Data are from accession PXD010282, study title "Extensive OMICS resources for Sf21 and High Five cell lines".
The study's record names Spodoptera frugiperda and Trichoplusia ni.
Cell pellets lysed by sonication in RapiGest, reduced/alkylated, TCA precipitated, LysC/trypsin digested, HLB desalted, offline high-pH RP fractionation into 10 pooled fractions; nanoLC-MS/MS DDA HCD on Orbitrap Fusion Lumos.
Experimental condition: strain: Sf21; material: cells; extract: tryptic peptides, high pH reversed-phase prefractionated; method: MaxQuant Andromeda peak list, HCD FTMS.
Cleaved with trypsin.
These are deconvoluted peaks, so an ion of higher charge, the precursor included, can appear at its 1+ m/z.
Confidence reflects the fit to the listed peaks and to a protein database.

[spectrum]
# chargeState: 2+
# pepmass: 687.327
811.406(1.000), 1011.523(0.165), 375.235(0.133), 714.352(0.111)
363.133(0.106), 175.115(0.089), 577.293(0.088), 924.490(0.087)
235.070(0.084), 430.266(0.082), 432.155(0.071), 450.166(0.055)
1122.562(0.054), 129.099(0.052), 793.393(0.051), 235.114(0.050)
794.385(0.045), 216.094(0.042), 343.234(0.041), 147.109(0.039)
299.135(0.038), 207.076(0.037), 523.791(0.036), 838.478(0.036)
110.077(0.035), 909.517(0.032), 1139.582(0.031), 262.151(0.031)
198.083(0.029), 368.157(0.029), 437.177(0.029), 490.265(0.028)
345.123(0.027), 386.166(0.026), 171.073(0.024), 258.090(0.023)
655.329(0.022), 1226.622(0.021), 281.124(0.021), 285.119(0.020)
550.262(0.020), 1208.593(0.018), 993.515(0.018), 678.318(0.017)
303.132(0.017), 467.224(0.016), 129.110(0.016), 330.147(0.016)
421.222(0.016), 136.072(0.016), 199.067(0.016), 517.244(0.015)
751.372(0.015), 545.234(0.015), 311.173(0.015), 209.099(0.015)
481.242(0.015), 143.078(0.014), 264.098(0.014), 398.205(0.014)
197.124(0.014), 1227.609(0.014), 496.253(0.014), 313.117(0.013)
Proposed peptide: M[Oxidation]SQSLPHSDISR, confident
PTMs: oxidation on M1 | Calculated mass: 1372.6405 Da | Share of listed intensity explained: 69% | Backbone bonds with an ion: 10 of 11 | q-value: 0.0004 | Measured neutral mass: 1372.639 Da | Residues the ladder does not order: S11-R12
Interpreted peaks: 811.406 -> y7, 1011.523 -> y9, 375.235 -> y3, 714.352 -> y6, 363.133 -> b3, 577.293 -> y5, 924.490 -> y8, 432.155 -> b4-H2O, 450.166 -> b4, 1122.562 -> y10-NH3, 793.393 -> y7-H2O, 794.385 -> y7-NH3, 299.135 -> b3-CH4SO, 1139.582 -> y10, 262.151 -> y2, 437.177 -> internal PHSD, 490.265 -> y4, 345.123 -> b3-H2O, 386.166 -> b4-CH4SO, 655.329 -> prec-CH4SO 2+, 1226.622 -> y11, 285.119 -> internal SQS-H2O, 550.262 -> internal PHSDI, 1208.593 -> y11-H2O, 993.515 -> y9-H2O, 678.318 -> prec-H2O 2+, 303.132 -> internal SQS, 545.234 -> b5-H2O